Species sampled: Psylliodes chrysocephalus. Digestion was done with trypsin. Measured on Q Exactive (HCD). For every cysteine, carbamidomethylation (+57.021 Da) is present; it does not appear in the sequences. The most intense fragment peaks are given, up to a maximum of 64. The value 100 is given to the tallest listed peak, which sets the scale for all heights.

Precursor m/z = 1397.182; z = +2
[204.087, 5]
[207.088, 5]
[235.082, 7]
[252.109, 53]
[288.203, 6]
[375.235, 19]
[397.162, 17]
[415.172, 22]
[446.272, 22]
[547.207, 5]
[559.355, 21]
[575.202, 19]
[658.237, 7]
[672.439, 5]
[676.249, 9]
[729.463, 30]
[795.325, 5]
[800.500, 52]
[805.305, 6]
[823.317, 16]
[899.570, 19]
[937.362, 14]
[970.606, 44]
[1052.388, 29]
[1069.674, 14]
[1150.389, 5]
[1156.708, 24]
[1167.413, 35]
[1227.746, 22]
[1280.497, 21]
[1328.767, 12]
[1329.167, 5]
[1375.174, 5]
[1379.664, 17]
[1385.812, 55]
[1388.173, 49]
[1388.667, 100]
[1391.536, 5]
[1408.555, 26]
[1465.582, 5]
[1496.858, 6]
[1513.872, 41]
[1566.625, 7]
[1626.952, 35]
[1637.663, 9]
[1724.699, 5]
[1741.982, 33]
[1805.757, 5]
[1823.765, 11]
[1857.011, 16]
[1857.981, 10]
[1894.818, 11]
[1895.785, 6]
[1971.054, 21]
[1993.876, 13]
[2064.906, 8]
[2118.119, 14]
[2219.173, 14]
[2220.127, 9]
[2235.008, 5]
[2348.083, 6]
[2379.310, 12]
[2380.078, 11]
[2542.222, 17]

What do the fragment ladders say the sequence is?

Precursor neutral mass is 2792.349 Da (m/z 1397.182, charge state 2+).

The y-ion series, read from the C-terminus, with a start of 19.018 (water plus a proton):
y2 288.203: +269.185 = a gap, perhaps L/I + R
y3 375.235: +87.032 = S
y4 446.272: +71.037 = A
y5 559.355: +113.083 = L/I
y6 672.439: +113.084 = L/I
y7 729.463: +57.024 = G
y8 800.500: +71.037 = A
y9 899.570: +99.070 = V
y10 970.606: +71.036 = A
y11 1069.674: +99.068 = V
y12 1156.708: +87.034 = S
y13 1227.746: +71.038 = A
y15 1385.812: +158.066 = a gap, perhaps A + S, or G + T
y16 1513.872: +128.060 = Q
y17 1626.952: +113.080 = L/I
y18 1741.982: +115.030 = D
y19 1857.011: +115.029 = D
y20 1971.054: +114.043 = N
y21 2118.119: +147.065 = F
y22 2219.173: +101.054 = T
Remainder from the last y ion to MH+: 574.18 = a gap that this step does not resolve

b series | from N-terminus | start H+ (1.007):
b2 252.109: +251.102 = a gap, perhaps H + N
b3 415.172: +163.063 = Y
b4 575.202: +160.030 = C(+57.02)
b5 676.249: +101.047 = T
b6 823.317: +147.068 = F
b7 937.362: +114.045 = N
b8 1052.388: +115.026 = D
b9 1167.413: +115.025 = D
b10 1280.497: +113.084 = L/I
b11 1408.555: +128.058 = Q
b12 1465.582: +57.027 = G
b13 1566.625: +101.043 = T
b14 1637.663: +71.038 = A
b15 1724.699: +87.036 = S
b16 1823.765: +99.066 = V
b17 1894.818: +71.053 = A
b18 1993.876: +99.058 = V
b19 2064.906: +71.030 = A
b21 2235.008: +170.102 = a gap, perhaps A + V, or G + L/I
b22 2348.083: +113.075 = L/I

From these steps alone: (251.102 Da)YCTFNDDLQGTASVAVAGLLAS(269.185 Da). L = Leu or Ile.

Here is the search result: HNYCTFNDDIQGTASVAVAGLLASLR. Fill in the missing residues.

HN accounts for the 251.102 gap (calc. 251.102).
LR accounts for the 269.185 gap (calc. 269.185).
The whole peptide comes to 2792.355 Da, against 2792.349 measured.

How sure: 0.99
Ions assigned: 235.082 b2-NH3, 252.109 b2, 288.203 y2, 375.235 y3, 397.162 b3-H2O, 415.172 b3, 446.272 y4, 547.207 a4, 559.355 y5, 575.202 b4, 658.237 b5-H2O, 672.439 y6, 676.249 b5, 729.463 y7, 795.325 a6, 800.500 y8, 805.305 b6-H2O, 823.317 b6, 899.570 y9, 937.362 b7, 970.606 y10, 1052.388 b8, 1069.674 y11, 1150.389 b9-NH3, 1156.708 y12, 1167.413 b9, 1227.746 y13, 1280.497 b10, 1385.812 y15, 1388.173 precursor-H2O^2, 1388.667 precursor-NH3^2, 1391.536 b11-NH3, 1408.555 b11, 1465.582 b12, 1496.858 y16-NH3, 1513.872 y16, 1566.625 b13, 1626.952 y17, 1637.663 b14, 1724.699 b15, 1741.982 y18, 1805.757 b16-H2O, 1823.765 b16, 1857.011 y19, 1894.818 b17, 1971.054 y20, 1993.876 b18, 2064.906 b19, 2118.119 y21, 2219.173 y22, 2235.008 b21, 2348.083 b22